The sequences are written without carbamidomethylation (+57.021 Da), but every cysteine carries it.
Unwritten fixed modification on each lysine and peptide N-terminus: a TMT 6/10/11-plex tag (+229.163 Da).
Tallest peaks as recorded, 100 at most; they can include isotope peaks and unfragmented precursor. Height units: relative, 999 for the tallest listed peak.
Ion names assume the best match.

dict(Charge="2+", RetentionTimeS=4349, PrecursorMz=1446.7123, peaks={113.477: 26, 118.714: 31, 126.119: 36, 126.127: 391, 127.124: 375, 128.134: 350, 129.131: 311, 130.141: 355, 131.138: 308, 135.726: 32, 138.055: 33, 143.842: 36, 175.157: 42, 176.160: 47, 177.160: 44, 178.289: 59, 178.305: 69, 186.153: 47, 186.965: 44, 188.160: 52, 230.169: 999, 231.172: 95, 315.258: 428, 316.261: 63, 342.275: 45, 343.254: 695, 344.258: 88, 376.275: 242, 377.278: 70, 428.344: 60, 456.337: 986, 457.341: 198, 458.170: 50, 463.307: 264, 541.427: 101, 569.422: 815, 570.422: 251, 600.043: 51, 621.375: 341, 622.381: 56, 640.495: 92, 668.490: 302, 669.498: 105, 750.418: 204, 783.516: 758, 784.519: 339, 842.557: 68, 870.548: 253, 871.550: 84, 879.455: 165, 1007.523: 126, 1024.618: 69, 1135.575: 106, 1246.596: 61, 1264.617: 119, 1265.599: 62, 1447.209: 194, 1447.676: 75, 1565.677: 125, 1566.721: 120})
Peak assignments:
376.275  y1
463.307  y2
621.375  y4
750.418  y5
879.455  y6
1007.523  y7
1135.575  y8
1264.617  y9
343.254  b1
456.337  b2
569.422  b3
668.490  b4
783.516  b5
870.548  b6
1024.618  b8
315.258  a1
428.344  a2
541.427  a3
640.495  a4
842.557  a6
458.170  PGMGD internal
230.169  cleaved tag
126.119  reporter
126.127  reporter
127.124  reporter
128.134  reporter
129.131  reporter
130.141  reporter
131.138  reporter
231.172  cleaved tag 13C
316.261  a1 13C
344.258  b1 13C
377.278  y1 13C
457.341  b2 13C
570.422  b3 13C
622.381  y4 13C
669.498  b4 13C
784.519  b5 13C
871.550  b6 13C
Leading candidate: ILLVDSPGMGDGEDEQQEEGTSK, 99%
Chemical formula: C115[13C]8H200N28[15N]2O47S | Mass error: -0.4 ppm | Matched intensity: 89% | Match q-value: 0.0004 | Protein: General transcription factor 3C polypeptide 4 (Gtf3c4, Q8BMQ2) | Protein positions: 602-624 | Taxon: Mus musculus | Observed mass: 2891.410 Da

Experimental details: The study's record names Homo sapiens and Mus musculus. Experimental condition: method: TMT isobaric labelling, high pH reversed-phase fractionation, nanoLC-MS/MS DDA; fraction: fraction 11. Enzyme used for proteolysis: trypsin. The fragments were produced by HCD.